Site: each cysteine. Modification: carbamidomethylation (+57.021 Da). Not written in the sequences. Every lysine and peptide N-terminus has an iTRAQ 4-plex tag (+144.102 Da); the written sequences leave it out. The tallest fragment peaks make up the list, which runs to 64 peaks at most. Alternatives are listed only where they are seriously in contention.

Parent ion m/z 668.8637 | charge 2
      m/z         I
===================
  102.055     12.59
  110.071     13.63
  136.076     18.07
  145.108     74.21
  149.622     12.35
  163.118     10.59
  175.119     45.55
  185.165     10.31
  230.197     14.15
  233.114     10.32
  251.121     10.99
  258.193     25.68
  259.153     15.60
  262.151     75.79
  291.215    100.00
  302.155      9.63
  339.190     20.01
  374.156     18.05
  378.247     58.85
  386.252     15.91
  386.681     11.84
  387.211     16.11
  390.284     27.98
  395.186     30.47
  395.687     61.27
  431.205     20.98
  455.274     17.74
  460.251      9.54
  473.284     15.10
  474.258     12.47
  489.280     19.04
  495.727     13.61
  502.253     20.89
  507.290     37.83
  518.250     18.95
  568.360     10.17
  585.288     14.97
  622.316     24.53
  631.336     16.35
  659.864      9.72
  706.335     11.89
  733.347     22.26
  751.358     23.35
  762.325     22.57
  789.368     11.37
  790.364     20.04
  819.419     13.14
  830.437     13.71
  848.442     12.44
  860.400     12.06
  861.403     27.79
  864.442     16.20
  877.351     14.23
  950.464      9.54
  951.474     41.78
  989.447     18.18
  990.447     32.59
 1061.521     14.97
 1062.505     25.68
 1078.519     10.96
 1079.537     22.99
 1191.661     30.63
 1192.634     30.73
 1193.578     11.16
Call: IQSLEDESK [0.99]
Modifications: only the fixed ones
Molecular formula: C51[13C]6H97N13[15N]2O21
Calculated monoisotopic mass: 1335.7125 Da
Precursor mass error: +0.2 ppm
Intensity explained: 42%
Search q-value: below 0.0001
Protein: Melanoma inhibitory activity protein 2 (Mia2, Q91ZV0)
Fragment annotation: 291.215 [y1], 378.247 [y2], 507.290 [y3], 622.316 [y4], 751.358 [y5], 864.442 [y6], 951.474 [y7], 1079.537 [y8], 258.193 [b1], 386.252 [b2], 473.284 [b3], 830.437 [b6], 489.280 [y3-H2O], 733.347 [y5-H2O], 1061.521 [y8-H2O], 1062.505 [y8-NH3], 455.274 [b3-H2O], 568.360 [b4-H2O], 230.197 [a1], 659.864 [p-H2O(2+)], 102.055 [imm. E], 145.108 [tag ion]

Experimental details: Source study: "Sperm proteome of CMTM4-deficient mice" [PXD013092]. Sample: Mus musculus. Sample conditions: material: sperm; itraq mix: Cmtm4 knockout and wild type. Digestion of the proteins employed trypsin. The peptides were measured on Q Exactive.